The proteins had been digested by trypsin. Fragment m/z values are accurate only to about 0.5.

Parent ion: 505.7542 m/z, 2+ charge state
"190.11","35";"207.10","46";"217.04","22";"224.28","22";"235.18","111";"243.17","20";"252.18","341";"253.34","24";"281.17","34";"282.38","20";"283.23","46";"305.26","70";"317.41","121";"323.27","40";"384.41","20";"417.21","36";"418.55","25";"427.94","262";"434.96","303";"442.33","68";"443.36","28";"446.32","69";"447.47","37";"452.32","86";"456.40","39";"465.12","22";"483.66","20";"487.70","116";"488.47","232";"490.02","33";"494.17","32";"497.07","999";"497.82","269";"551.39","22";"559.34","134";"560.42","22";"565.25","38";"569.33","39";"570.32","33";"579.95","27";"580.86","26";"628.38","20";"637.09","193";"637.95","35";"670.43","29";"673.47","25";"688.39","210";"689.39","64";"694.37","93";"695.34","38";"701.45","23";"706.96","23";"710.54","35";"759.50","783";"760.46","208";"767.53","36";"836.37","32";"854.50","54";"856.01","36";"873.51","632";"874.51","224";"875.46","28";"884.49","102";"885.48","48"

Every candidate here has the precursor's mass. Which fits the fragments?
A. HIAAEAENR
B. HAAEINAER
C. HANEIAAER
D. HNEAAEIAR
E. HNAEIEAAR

Pick E, HNAEIEAAR.

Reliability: very high
Explained peaks: 235.18 (b2-17), 252.18 (b2), 305.26 (b3-18), 317.41 (y3), 323.27 (b3), 446.32 (y4), 452.32 (b4), 497.07 (precursor-18^2), 559.34 (y5), 560.42 (y5+i), 565.25 (b5), 670.43 (y6-18), 688.39 (y6), 689.39 (y6+i), 694.37 (b6), 695.34 (b6+i), 759.50 (y7), 760.46 (y7+i), 836.37 (b8), 873.51 (y8), 874.51 (y8+i)